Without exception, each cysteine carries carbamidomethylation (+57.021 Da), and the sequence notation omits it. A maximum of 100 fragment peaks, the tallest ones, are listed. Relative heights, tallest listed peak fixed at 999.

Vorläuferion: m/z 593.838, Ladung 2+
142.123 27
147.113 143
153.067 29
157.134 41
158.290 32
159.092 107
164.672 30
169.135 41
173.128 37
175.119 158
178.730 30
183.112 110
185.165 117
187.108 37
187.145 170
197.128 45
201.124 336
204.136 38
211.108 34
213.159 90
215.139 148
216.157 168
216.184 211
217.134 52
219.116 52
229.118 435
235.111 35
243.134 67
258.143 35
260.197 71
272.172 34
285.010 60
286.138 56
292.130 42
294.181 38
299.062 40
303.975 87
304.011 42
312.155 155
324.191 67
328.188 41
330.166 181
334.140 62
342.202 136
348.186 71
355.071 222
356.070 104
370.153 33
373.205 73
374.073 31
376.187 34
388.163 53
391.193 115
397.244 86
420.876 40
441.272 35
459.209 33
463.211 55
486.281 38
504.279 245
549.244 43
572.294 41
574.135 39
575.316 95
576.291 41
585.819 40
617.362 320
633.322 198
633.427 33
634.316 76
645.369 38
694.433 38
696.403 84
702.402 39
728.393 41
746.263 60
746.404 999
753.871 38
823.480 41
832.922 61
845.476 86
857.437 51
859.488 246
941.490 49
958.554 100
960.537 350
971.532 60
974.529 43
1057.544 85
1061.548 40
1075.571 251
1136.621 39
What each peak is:
147.113	y1 +K
204.136	y2 +G
348.186	y4 +GS
463.211	y5 +D
576.291	y6 +L
633.322	y7 +G
746.404	y8 +L
845.476	y9 +V
958.554	y10 +L
229.118	b2 +EV
342.202	b3 +L
441.272	b4 +V
187.108	y2-NH3
728.393	y8-H2O
211.108	b2-H2O
324.191	b3-H2O
201.124	a2
286.138	GLD internal
Best hit: EVLVLGLDGSGK (prob. 0.99)
Mods: none
Chemical formula: C52H91N13O18
Theoretical neutral mass: 1185.6605 Da
Share of listed intensity explained: 32%
Backbone bonds with an ion: 9 of 11
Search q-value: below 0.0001
Protein's organism: Bos taurus
Order not shown by the fragments: E1-V2, G9-S10
Looks chimeric with: IDTIEIITDR/2 at m/z 594.83, with y1 175.119, b3 330.166, y3 391.193, y4 504.279, b5 572.294, y5 617.362, y7 859.488, y8 960.537

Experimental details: Taxon: Bos taurus. Sample conditions: material: testes parenchyma. Cleavage enzyme: trypsin. Instrument: Q Exactive; fragmentation: HCD.